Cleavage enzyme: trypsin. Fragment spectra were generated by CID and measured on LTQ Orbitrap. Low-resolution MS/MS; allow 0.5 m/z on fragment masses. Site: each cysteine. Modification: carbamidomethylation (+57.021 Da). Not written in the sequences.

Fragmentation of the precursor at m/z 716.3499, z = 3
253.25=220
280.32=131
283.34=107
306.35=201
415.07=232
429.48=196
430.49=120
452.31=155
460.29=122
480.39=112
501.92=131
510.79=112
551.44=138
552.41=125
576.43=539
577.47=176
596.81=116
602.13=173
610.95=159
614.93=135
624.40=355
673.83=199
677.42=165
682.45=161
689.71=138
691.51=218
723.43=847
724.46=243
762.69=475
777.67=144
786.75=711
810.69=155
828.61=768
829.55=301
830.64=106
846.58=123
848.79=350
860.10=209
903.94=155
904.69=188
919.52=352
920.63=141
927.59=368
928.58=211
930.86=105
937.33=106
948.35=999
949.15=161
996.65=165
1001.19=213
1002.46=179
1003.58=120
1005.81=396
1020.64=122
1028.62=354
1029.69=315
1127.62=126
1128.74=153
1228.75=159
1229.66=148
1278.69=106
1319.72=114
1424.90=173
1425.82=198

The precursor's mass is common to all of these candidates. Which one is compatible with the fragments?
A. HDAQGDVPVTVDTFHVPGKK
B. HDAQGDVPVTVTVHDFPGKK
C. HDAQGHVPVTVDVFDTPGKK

Answer: B
Ion types: b and y; matched: 22 for A, 29 for B and 9 for C.

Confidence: very strong, 99%
Explained peaks:
253.25: b2
415.07: y7++
429.48: y4
452.31: b4
460.29: b9++
501.92: b10-H2O++
510.79: b10++
551.44: b11-H2O++
576.43: y5
577.47: y5 M+1
602.13: b12-H2O++
610.95: b12++
614.93: y11++
624.40: b6
691.51: y6
723.43: b7
724.46: b7 M+1
762.69: y14++
777.67: b15-H2O++
786.75: b15++
828.61: y7
829.55: y7 M+1
848.79: y16++
860.10: b16++
919.52: b9
920.63: b9 M+1
927.59: y8
928.58: y8 M+1
937.33: b18++
948.35: y18++
996.65: y19-H2O++
1001.19: b19++
1005.81: y19++
1020.64: b10
1028.62: y9
1127.62: y10
1228.75: y11
1229.66: y11 M+1
1319.72: b13
1424.90: y13